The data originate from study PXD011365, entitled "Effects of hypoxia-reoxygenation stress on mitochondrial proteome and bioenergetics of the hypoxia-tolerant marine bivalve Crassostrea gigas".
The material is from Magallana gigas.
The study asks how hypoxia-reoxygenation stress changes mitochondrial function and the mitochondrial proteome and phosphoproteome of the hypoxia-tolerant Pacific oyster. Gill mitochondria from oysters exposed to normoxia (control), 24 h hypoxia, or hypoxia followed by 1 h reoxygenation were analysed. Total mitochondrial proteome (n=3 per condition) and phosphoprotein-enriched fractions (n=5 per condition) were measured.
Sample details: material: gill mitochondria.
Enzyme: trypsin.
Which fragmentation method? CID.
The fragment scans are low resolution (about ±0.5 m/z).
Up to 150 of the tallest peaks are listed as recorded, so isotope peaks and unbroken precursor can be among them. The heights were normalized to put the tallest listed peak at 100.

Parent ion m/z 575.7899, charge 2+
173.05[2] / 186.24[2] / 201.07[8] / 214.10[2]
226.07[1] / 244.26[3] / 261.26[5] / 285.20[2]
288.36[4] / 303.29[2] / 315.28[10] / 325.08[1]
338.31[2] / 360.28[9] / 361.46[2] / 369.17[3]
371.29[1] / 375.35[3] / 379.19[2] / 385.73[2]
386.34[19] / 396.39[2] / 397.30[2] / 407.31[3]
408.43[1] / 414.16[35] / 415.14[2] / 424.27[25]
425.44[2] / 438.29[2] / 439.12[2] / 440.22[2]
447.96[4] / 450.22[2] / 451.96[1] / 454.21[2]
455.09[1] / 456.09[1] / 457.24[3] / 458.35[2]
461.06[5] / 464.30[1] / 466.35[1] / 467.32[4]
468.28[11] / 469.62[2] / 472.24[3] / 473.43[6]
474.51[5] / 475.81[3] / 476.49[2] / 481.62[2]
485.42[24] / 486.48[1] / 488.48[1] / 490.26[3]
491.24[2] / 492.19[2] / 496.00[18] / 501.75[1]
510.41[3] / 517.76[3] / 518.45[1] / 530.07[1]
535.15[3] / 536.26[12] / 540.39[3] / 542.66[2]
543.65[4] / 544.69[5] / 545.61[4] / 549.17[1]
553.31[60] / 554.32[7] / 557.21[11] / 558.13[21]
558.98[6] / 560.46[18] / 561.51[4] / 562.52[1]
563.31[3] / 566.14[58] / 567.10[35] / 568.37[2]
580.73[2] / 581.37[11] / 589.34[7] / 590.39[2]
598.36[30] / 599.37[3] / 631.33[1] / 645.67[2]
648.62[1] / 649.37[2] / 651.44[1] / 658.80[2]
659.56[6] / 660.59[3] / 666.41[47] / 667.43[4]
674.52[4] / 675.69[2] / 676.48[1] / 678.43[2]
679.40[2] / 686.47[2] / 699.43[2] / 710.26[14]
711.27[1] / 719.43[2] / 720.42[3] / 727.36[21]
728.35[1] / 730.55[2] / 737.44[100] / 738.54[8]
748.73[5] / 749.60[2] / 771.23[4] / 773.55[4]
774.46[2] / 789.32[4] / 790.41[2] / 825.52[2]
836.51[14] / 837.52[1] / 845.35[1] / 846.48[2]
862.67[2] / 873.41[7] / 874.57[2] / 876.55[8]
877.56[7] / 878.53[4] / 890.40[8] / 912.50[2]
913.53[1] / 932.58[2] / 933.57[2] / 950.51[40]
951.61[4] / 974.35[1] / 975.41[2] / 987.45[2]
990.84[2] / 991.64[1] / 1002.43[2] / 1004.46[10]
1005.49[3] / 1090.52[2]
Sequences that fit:
1. AENVALEYNK, 99%
PTMs: none | Calculated mass: 1149.5666 Da | Mass error: -1.2 ppm | Explained intensity: 56% | Cleavages seen: 8 of 9 | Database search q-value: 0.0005 | Order not fixed by the main ion series: A1-E2
Ion assignments: y2+ = 261.26; y3+ = 424.27; y4+ = 553.31; y5+ = 666.41; y6+ = 737.44; y7+ = 836.51; y8+ = 950.51; b2+ = 201.07; b3+ = 315.28; b4+ = 414.16; b5+ = 485.42; b6+ = 598.36; b7+ = 727.36; b8+ = 890.40; b9+ = 1004.46; y4-NH3+ = 536.26; y5-NH3+ = 649.37; y6-NH3+ = 720.42; y6-H2O++ = 360.28; y8-H2O+ = 932.58; b4-NH3+ = 397.30; b5-H2O+ = 467.32; b5-NH3+ = 468.28; b6-NH3+ = 581.37; b8-NH3+ = 873.41; b9-NH3+ = 987.45; a4+ = 386.34; a7+ = 699.43; b4+ isotope = 415.14; y3+ isotope = 425.44; b5+ isotope = 486.48; y4+ isotope = 554.32; b6+ isotope = 599.37; y5+ isotope = 667.43; b7+ isotope = 728.35; y6+ isotope = 738.54; y7+ isotope = 837.52; b8-NH3+ isotope = 874.57; y8+ isotope = 951.61; b9+ isotope = 1005.49